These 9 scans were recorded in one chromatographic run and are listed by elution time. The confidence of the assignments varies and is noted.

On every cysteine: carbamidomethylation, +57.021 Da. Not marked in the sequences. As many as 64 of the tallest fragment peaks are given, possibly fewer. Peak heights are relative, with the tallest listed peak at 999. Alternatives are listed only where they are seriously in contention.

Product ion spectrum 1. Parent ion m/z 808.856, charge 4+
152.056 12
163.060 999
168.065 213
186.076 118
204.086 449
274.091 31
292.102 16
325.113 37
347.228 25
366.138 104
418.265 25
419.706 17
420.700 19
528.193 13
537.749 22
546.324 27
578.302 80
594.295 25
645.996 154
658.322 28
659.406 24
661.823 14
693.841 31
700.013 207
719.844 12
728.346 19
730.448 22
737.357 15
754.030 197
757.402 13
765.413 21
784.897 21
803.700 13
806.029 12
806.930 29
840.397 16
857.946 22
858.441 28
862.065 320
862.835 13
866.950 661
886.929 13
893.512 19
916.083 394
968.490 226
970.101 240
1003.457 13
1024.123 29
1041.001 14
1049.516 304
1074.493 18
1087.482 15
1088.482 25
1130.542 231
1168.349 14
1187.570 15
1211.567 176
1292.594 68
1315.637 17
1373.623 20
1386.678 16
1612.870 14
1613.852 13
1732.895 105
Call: RNQTHYALQASLK carrying about 1703 Da of N-glycan of unsettled composition
Est. probability: 90%
Fragment matches: Y1 2+ (866.950) | HexNAc oxonium (204.086) | Y3 2+ (1049.516) | Y4 2+ (1130.542) | Y2 2+ (968.490) | HexNAc-2H2O oxonium (168.065) | Y3 3+ (700.013) | Y4 3+ (754.030) | Y5 2+ (1211.567) | Y2 3+ (645.996) | HexNAc-H2O oxonium (186.076) | Y1 (1732.895) | HexHexNAc oxonium (366.138) | Y1 3+ (578.302) | y5 (546.324) | y4 (418.265) | y3 (347.228) | y6 (659.406) | y7 (730.448) | Y0 2+ (765.413) | y8 (893.512) | Hex2HexNAc oxonium (528.193)

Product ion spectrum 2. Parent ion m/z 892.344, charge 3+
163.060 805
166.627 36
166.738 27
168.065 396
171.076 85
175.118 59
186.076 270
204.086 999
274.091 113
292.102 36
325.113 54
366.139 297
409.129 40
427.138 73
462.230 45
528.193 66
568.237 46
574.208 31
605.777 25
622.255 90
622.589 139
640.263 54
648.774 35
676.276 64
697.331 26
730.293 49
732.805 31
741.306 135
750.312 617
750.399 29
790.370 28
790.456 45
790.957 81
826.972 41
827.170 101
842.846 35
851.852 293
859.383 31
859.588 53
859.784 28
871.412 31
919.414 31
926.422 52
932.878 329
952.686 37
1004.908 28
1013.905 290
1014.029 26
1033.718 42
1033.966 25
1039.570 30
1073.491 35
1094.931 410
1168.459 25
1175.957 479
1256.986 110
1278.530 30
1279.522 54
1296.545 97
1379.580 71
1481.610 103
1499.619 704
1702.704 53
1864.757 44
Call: ECHFFNGTER plus an N-glycan near 1378 Da; its composition is open
Est. probability: 90%
Fragment matches: HexNAc oxonium (204.086) | Y1 (1499.619) | Y1 2+ (750.312) | Y5 2+ (1094.931) | HexNAc-2H2O oxonium (168.065) | Y3 2+ (932.878) | HexHexNAc oxonium (366.139) | Y2 2+ (851.852) | Y4 2+ (1013.905) | HexNAc-H2O oxonium (186.076) | Y3 3+ 13C (622.589) | Y0 (1296.545) | Y3 3+ (622.255) | b3 (427.138) | Hex2HexNAc oxonium (528.193) | Y4 3+ (676.276) | y1 (175.118) | Y2 (1702.704) | Y5 3+ (730.293) | Y2 3+ (568.237) | y4 (462.230) | Y3 (1864.757) | b3-H2O (409.129) | Y0 2+ (648.774) | b4 (574.208)

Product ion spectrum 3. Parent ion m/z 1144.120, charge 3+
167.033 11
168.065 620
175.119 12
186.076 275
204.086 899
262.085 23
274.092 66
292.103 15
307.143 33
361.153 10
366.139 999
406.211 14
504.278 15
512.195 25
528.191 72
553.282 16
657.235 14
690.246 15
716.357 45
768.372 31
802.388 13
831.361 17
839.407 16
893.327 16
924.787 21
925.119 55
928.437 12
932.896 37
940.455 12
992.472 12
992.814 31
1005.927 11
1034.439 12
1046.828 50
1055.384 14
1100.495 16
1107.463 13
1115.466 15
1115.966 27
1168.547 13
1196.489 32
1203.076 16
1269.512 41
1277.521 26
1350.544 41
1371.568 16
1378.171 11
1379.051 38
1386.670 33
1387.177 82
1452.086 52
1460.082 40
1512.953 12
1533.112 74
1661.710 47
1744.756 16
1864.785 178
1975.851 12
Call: TCVSNCTASQFVCK carrying about 1769 Da of N-glycan of unsettled composition
Est. probability: 90%
Fragment matches: HexHexNAc oxonium (366.139) | HexNAc oxonium (204.086) | HexNAc-2H2O oxonium (168.065) | HexNAc-H2O oxonium (186.076) | Y1 (1864.785) | Hex2HexNAc oxonium (528.191) | Y0 (1661.710) | Y1 2+ (932.896) | y2 (307.143) | Y4 2+ (1196.489) | y6 (768.372) | Y3 2+ 13C (1115.966) | Y5 2+ (1277.521) | HexHexNAcFuc oxonium (512.195) | b2 (262.085) | Y0 2+ (831.361) | y4 (553.282) | y9 (1100.495) | y7 (839.407) | Y3 2+ (1115.466) | y3 (406.211) | Y2+Fuc 2+ (1107.463) | Y2 2+ (1034.439) | y8 (940.455) | Y1+Fuc 2+ (1005.927) | b3 (361.153)

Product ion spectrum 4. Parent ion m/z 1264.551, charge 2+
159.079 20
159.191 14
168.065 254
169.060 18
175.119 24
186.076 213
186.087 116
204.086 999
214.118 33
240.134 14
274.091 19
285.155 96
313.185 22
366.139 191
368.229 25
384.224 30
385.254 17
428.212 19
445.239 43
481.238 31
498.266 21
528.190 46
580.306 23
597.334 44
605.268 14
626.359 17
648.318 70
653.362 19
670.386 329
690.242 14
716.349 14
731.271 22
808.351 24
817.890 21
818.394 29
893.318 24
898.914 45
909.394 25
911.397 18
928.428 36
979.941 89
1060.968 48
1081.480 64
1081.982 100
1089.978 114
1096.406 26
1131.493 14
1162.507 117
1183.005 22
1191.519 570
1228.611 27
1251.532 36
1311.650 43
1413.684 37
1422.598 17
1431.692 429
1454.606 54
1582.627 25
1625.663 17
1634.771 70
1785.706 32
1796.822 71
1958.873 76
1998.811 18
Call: EN(HexNAc4Hex3)ISDPTSPLR via the M+1 peak
Est. probability: 90%
Bonds covered: 3 of 10 | Order taken from the database: E1-D5, P6-S8, P9-L10
Fragment matches: HexNAc oxonium (204.086) | Y1 (1431.692) | y6 (670.386) | HexNAc-2H2O oxonium (168.065) | HexNAc-H2O oxonium (186.076) | HexHexNAc oxonium (366.139) | Y4 2+ (979.941) | Y4 (1958.873) | Y3 (1796.822) | Y2 (1634.771) | Y5 2+ (1060.968) | Hex2HexNAc oxonium (528.190) | Y3 2+ (898.914) | Y2 2+ 13C (818.394) | Y0 (1228.611) | y3-NH3 (368.229) | y1 (175.119) | Y2 2+ (817.890) | y8-NH3 2+ (428.212) | y6-NH3 (653.362) | y3 (385.254) | Y1 2+ (716.349)

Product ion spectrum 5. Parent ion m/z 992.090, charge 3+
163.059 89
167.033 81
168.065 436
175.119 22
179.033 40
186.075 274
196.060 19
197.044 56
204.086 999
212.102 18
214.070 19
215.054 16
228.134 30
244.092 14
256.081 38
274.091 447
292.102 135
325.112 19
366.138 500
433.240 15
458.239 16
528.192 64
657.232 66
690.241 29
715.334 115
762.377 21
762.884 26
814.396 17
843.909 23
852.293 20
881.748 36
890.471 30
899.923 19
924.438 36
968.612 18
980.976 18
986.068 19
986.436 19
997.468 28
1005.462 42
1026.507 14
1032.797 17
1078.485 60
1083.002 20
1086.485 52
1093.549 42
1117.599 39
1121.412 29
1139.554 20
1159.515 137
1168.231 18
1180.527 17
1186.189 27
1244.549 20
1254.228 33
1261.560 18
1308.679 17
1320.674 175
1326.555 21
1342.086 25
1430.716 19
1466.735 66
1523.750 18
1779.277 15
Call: VQPFN(HexNAc3Hex5Fuc1NeuAc1)VTQGK
Est. probability: 90%
Bonds covered: 2 of 9 | Order taken from the database: V1-Q2, P3-V6, T7-K10
Fragment matches: HexNAc oxonium (204.086) | HexHexNAc oxonium (366.138) | NeuAc-H2O oxonium (274.091) | HexNAc-2H2O oxonium (168.065) | HexNAc-H2O oxonium (186.075) | Y1 (1320.674) | NeuAc oxonium (292.102) | HexHexNAcNeuAc oxonium (657.232) | Y1+Fuc (1466.735) | Hex2HexNAc oxonium (528.192) | Y5 2+ (1005.462) | Y0 (1117.599) | Y4 2+ (924.438) | y8 (890.471) | b2 (228.134) | Y2 2+ 13C (762.884) | Y2 2+ (762.377) | Y2 (1523.750) | int PFNV (458.239) | y4 (433.240)

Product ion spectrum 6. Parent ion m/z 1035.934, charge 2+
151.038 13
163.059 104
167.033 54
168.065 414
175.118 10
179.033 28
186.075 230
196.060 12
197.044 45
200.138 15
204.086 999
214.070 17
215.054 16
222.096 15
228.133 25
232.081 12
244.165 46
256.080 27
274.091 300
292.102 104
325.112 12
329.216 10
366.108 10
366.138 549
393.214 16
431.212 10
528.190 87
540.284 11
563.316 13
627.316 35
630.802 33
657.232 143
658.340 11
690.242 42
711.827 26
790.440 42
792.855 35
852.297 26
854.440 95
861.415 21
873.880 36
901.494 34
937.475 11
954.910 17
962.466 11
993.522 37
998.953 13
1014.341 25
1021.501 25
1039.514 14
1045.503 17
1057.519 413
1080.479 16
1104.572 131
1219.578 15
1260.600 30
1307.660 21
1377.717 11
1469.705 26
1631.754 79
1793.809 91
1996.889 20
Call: NISFM(ox)VK plus an N-glycan near 1216 Da; its composition is open
Est. probability: 90%
Fragment matches: HexNAc oxonium (204.086) | HexHexNAc oxonium (366.138) | HexNAc-2H2O oxonium (168.065) | Y1 (1057.519) | HexNAc-H2O oxonium (186.075) | Y0 (854.440) | Hex2HexNAc oxonium (528.190) | Y5 2+ (873.880) | y5 (627.316) | Y4 2+ (792.855) | Y2 2+ (630.802) | Y2 (1260.600) | Y3 2+ (711.827) | b2 (228.133) | y3 (393.214) | a2 (200.138) | y5-CH4SO (563.316) | y4 (540.284) | y3-CH4SO (329.216)

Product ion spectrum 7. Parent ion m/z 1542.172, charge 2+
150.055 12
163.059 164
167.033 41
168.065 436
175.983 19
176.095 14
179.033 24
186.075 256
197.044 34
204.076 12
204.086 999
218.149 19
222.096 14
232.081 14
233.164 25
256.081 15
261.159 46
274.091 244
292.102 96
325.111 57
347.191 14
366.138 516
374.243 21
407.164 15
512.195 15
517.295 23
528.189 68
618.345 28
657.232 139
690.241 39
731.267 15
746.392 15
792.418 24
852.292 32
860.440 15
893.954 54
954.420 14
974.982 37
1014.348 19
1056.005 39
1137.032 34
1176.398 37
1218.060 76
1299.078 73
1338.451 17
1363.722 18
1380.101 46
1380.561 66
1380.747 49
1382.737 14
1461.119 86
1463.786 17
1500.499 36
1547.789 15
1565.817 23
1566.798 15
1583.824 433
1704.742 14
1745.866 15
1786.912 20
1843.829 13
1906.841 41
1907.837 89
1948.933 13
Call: IFIFNQTGIEAK carrying about 1703 Da of N-glycan of unsettled composition
Est. probability: 90%
Fragment matches: HexNAc oxonium (204.086) | HexHexNAc oxonium (366.138) | HexNAc-2H2O oxonium (168.065) | Y1 (1583.824) | HexNAc-H2O oxonium (186.075) | Hex2HexNAc oxonium (528.189) | Y2 2+ (893.954) | Y0 (1380.747) | b2 (261.159) | Y4 2+ (1056.005) | Y3 2+ (974.982) | Y5 2+ (1137.032) | y6 (618.345) | a2 (233.164) | Y1 2+ (792.418) | y5 (517.295) | b3 (374.243) | Y2 (1786.912) | y2 (218.149) | y7 (746.392) | y8 (860.440) | y3 (347.191) | Y3 (1948.933)

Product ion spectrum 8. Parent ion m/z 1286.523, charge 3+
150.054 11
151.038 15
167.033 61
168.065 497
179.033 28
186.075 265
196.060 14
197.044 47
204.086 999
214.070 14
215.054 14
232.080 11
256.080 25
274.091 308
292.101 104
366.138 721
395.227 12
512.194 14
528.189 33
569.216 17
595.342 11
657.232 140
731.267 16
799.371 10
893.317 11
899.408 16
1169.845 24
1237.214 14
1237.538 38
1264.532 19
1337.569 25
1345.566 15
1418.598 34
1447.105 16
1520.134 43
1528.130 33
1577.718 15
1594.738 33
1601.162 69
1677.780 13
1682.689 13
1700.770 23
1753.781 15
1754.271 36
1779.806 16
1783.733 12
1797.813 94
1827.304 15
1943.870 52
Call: no peptide assigned

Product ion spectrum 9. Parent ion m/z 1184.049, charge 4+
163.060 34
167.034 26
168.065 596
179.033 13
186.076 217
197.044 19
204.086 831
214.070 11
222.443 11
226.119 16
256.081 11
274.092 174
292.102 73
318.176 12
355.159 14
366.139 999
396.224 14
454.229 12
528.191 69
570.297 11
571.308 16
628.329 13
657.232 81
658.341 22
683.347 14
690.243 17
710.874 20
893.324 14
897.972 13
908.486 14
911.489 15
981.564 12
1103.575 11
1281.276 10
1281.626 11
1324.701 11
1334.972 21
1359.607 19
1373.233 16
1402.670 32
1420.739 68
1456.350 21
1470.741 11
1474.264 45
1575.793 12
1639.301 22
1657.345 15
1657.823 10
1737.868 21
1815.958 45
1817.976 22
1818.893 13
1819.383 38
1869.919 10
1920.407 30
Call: IADTNITSIPQGLPPSLTELHLDGNK carrying about 1988 Da of N-glycan of unsettled composition, taking the precursor as the M+1 isotope peak
Est. probability: 90%
Fragment matches: HexHexNAc oxonium (366.139) | HexNAc oxonium (204.086) | HexNAc-2H2O oxonium (168.065) | HexNAc-H2O oxonium (186.076) | Hex2HexNAc oxonium (528.191) | y13 (1420.739) | Y1 2+ (1474.264) | y17 (1815.958) | Y5 2+ 13C (1819.383) | Y4 2+ (1737.868) | y13 2+ (710.874) | int PQ (226.119) | b9-H2O (911.489) | y17 2+ (908.486) | y6 (683.347) | int IPQG (396.224) | b6 (628.329) | Y5 2+ (1818.893) | y3 (318.176) | y8-H2O 2+ (454.229) | Y2 2+ (1575.793) | b13 (1324.701)

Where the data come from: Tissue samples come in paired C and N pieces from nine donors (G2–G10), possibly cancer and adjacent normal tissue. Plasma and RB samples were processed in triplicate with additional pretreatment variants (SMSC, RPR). Protease used: trypsin. Peptides were fragmented with HCD.